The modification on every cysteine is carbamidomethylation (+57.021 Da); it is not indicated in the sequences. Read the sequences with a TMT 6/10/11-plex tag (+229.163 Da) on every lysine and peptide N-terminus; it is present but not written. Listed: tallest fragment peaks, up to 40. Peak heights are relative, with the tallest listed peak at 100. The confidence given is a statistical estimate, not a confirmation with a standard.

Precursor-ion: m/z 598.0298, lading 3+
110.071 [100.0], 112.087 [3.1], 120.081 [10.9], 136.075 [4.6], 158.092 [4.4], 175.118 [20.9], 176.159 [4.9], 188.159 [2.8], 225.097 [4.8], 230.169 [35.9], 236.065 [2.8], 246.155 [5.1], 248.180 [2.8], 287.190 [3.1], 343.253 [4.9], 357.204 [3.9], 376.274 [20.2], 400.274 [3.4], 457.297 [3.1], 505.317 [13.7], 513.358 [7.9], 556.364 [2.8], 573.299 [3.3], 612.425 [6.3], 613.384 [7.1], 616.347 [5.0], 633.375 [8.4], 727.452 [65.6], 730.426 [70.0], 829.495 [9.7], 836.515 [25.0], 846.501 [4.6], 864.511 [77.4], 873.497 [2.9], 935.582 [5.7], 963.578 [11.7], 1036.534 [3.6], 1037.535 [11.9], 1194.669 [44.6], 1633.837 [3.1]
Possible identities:
#1 IGLVDHVVPQEK	99%
Modified residues: only the fixed ones; Formula: C76[13C]8H140N18[15N]2O22; Calculated mass: 1791.0660 Da; Precursor mass error: +0.9 ppm; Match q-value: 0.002; Residues whose order the peaks leave open: none
Matched peaks:
  110.071 imm H
  864.511 b6
  730.426 y4
  727.452 b5
  230.169 whole tag
  836.515 a6
  376.274 y1
  505.317 y2
  963.578 b7
  829.495 y5
  633.375 y3
  513.358 b3
  612.425 b4
  935.582 a7
  616.347 y3-17
  343.253 b1
  846.501 b6-18
  357.204 y4-17^2
  400.274 b2

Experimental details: Organism(s): Nematostella vectensis. Recorded for this sample: material: decellularized mesoglea (extracellular matrix). The digestion used trypsin. The peptides were measured on Q Exactive.